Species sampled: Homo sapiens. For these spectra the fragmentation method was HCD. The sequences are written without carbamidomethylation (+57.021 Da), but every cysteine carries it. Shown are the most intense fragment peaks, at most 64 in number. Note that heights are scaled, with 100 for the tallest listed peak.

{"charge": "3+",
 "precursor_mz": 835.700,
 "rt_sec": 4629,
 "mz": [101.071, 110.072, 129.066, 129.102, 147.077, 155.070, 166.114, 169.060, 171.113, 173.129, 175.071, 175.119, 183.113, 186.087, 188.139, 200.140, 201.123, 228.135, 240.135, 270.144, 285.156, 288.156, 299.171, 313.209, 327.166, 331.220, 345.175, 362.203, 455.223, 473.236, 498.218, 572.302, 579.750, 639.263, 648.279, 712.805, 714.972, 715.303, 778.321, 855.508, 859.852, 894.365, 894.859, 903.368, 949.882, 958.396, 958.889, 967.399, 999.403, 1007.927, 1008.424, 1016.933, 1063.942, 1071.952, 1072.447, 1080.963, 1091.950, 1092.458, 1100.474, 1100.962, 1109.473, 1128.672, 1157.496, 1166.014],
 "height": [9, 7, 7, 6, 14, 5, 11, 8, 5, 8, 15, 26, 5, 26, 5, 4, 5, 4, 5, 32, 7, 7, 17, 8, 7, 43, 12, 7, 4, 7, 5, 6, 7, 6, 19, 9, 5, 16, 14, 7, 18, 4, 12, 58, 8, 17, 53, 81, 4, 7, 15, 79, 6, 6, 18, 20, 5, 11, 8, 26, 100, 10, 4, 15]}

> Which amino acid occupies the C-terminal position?
Arginine [R].

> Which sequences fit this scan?
SSIGQVQSYMEHYCNSSTDRR (prob. 99%)

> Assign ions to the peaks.
- imm(Q), 101.071
- imm(H), 110.072
- a2, 147.077
- y2²⁺, 166.114
- internal IG, 171.113
- internal SI-CO, 173.129
- b2, 175.071
- y1, 175.119
- internal SI-H2O, 183.113
- internal GQ, 186.087
- internal QV-CO, 200.140
- internal SI, 201.123
- internal QV, 228.135
- b3-H2O, 270.144
- internal GQV, 285.156
- b3, 288.156
- internal IGQ, 299.171
- y2-H2O, 313.209
- b4-H2O, 327.166
- y2, 331.220
- b4, 345.175
- b5-H2O, 455.223
- b5, 473.236
- y8²⁺, 498.218
- b6, 572.302
- y9²⁺, 579.750
- y10²⁺, 648.279
- y11²⁺, 712.805
- y12²⁺, 778.321
- y13²⁺, 859.852
- y14-H2O²⁺, 894.365
- y14-NH3²⁺, 894.859
- y14²⁺, 903.368
- y15-H2O²⁺, 958.396
- y15-NH3²⁺, 958.889
- y15²⁺, 967.399
- y16-H2O²⁺, 1007.927
- y16-NH3²⁺, 1008.424
- y16²⁺, 1016.933
- y17-H2O²⁺, 1071.952
- y17-NH3²⁺, 1072.447
- y17²⁺, 1080.963
- y18-H2O²⁺, 1100.474
- y18-NH3²⁺, 1100.962
- y18²⁺, 1109.473

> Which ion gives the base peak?
The annotation at m/z 1109.473 is y18²⁺, which stands for the last 18 residues (GQVQSYMEHYCNSSTDRR), charge 2+.